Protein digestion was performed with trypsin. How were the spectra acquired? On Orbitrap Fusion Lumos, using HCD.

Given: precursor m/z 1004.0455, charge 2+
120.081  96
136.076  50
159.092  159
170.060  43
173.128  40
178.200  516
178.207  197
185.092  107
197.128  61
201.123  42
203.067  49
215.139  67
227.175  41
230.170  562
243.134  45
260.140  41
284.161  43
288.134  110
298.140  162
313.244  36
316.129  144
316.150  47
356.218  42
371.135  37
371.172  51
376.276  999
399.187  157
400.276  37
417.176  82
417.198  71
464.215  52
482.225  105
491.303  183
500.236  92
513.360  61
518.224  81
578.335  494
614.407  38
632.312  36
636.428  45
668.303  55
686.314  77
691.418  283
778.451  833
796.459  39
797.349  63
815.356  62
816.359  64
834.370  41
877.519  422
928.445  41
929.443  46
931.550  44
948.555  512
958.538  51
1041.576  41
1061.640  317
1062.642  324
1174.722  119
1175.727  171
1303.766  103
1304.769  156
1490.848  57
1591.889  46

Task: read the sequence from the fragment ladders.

With m/z 1004.0455 and charge 2+, the precursor has a neutral mass of 2006.076 Da.

From a start of water plus a proton (19.018), the y ions read from the C-terminal end:
y1 376.276: +357.258 = K(+229.16)
y2 491.303: +115.027 = D
y3 578.335: +87.032 = S
y4 691.418: +113.083 = L/I
y5 778.451: +87.033 = S
y6 877.519: +99.068 = V
y7 948.555: +71.036 = A
y8 1061.640: +113.085 = L/I
y9 1174.722: +113.082 = L/I
y10 1303.766: +129.044 = E
The last y ion falls 703.32 short of MH+, which corresponds to a gap of unknown composition

In the b series, reading runs from the N-terminus and begins at a proton (1.007):
b2 203.067: +202.060 = a gap (could be A + M, or D + S, in either order)
b3 316.150: +113.083 = L/I
b4 417.198: +101.048 = T

Between the cleavages of b 417.198 and y 1303.766, by the precursor mass: 287.13 = a gap (could be M + R, or T + W, in either order)

That gives {202.060}LT{287.13}ELLAVSLSDK(tmt); these steps do not settle the rest. I and L are not distinguished.

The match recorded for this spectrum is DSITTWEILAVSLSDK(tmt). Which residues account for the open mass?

The gap of 202.060 is DS, calculated 202.059.
The gap of 287.13 is TW, calculated 287.127.
The whole peptide comes to 2006.077 Da, against 2006.076 measured.

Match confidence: near certain, 99%
Assigned peaks:
y1: 376.276
y2: 491.303
y3: 578.335
y4: 691.418
y5: 778.451
y6: 877.519
y7: 948.555
y8: 1061.640
y9: 1174.722
y10: 1303.766
b2: 203.067
b3: 316.150
b4: 417.198
b3-18: 298.140
b4-18: 399.187
b5-18: 500.236
b6-18: 686.314
b7-18: 815.356
b8-18: 928.445
int. SI-28: 173.128
int. IT-18: 197.128
int. SI: 201.123
int. IT: 215.139
int. IL: 227.175
int. EI: 243.134
int. TW-28: 260.140
int. TW: 288.134
int. WE: 316.129
int. EIL: 356.218
int. TWE: 417.176
int. TTWE: 518.224
immonium W: 159.092
tag ion: 230.170
b7-18 isotope: 816.359
b8-18 isotope: 929.443
y8 isotope: 1062.642
y9 isotope: 1175.727
y10 isotope: 1304.769